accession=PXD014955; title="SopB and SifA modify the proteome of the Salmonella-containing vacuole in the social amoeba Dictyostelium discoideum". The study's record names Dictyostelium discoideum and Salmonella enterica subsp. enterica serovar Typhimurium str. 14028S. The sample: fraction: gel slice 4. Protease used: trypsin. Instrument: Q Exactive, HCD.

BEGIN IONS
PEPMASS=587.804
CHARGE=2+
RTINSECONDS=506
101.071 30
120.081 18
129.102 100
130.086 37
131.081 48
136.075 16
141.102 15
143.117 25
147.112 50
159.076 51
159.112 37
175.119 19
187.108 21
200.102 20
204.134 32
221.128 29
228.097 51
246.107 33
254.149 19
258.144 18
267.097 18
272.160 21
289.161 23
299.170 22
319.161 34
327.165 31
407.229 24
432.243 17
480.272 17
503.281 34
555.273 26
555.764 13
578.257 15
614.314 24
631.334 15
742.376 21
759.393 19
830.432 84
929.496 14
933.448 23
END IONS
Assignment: SASVAQQALD[Carbamidomethyl]K [moderate, 75%]
Neutral mass: 1173.593 Da
Peak identities: 147.11 is y1; 319.16 is y2; 432.24 is y3; 503.28 is y4; 631.33 is y5; 759.39 is y6; 830.43 is y7; 929.50 is y8; 159.08 is b2; 246.11 is b3; 129.10 is y1-H2O; 130.09 is y1-NH3; 614.31 is y5-NH3; 742.38 is y6-NH3; 228.10 is b3-H2O; 327.17 is b4-H2O; 131.08 is a2; 159.11 is int. SV-CO; 187.11 is int. SV; 200.10 is int. AQ; 258.14 is int. ASV; 299.17 is int. VAQ; 101.07 is imm(Q)